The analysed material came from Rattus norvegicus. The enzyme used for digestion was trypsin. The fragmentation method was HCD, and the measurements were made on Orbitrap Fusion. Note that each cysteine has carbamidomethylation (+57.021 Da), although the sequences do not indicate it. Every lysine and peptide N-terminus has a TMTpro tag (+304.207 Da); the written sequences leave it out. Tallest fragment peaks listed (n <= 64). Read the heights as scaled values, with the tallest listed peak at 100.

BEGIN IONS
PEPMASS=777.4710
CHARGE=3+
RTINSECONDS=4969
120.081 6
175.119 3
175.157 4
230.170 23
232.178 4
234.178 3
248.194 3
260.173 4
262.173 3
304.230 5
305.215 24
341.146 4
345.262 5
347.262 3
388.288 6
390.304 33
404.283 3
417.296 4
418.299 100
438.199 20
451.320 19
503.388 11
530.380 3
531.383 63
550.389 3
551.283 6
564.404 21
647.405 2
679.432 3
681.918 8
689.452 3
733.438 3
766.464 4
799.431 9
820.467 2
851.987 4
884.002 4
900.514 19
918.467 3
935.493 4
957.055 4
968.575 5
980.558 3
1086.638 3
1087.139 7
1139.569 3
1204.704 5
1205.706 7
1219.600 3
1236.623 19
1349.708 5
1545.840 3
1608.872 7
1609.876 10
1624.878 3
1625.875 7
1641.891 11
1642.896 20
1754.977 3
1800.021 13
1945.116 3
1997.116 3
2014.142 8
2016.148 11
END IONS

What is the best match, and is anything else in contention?
LIPPQDILRDVSDLK
Confidence: firm, 99%

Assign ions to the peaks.
y(1) (451.32); y(2) (564.40); y(3) (679.43); y(4) (766.46); y(6) (980.56); y(9)++ (681.92); y(12)++ (851.99); y(13) (1800.02); y(13)++ (900.51); y(14)++ (957.06); b(1) (418.30); b(2) (531.38); b(6) (968.58); b(10)++ (733.44); b(13)++ (884.00); a(1) (390.30); a(2) (503.39); int. PQD (341.15); int. PPQD (438.20); int. PPQDI (551.28); cleaved tag (305.22)